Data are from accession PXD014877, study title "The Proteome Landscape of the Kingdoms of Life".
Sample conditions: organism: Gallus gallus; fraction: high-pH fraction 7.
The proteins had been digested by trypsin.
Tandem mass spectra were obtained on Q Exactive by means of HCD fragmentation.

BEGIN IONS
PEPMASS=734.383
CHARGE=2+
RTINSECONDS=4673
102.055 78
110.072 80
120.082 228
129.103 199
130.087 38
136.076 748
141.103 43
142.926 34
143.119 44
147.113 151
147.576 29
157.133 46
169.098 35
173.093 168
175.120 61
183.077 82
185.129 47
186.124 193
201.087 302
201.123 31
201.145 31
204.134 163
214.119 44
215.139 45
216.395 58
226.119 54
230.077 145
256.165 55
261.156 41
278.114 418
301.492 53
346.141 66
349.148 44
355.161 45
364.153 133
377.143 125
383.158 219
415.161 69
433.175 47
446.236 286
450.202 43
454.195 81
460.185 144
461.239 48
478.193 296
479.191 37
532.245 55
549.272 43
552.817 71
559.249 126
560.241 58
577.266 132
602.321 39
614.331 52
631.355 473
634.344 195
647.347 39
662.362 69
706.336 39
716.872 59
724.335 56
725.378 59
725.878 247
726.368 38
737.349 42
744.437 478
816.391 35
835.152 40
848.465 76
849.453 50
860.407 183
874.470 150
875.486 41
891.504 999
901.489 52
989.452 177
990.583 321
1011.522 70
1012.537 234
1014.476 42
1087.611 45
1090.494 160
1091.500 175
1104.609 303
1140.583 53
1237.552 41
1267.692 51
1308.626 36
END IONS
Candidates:
* EAYNVFLK(cam)NQGK - 90%
Theoretical neutral mass: 1466.7518 Da | Bonds covered: 9 of 11 | Source protein: Leucine rich pentatricopeptide repeat containing (LRPPRC, A0A8V0ZKH6) | Position in protein: 1075-1086 | Taxon: Gallus gallus | Neutral mass: 1466.751 Da
Peaks accounted for: 102.055 a1, 120.082 F immonium, 129.103 y1-18, 130.087 y1-17, 136.076 Y immonium, 147.113 y1, 173.093 a2, 183.077 b2-18, 186.124 y2-18, 201.087 b2, 204.134 y2, 214.119 internal NV, 278.114 internal YN, 346.141 b3-18, 364.153 b3, 446.236 y4, 450.202 a4, 460.185 b4-18, 478.193 b4, 549.272 a5, 552.817 y9(2+), 559.249 b5-18, 560.241 b5-17, 577.266 b5, 614.331 y5-17, 631.355 y5, 634.344 y10(2+), 724.335 b6, 725.378 precursor-18(2+), 725.878 precursor-17(2+), 744.437 y6, 874.470 y7-17, 891.504 y7, 990.583 y8, 1087.611 y9-17, 1104.609 y9, 1267.692 y10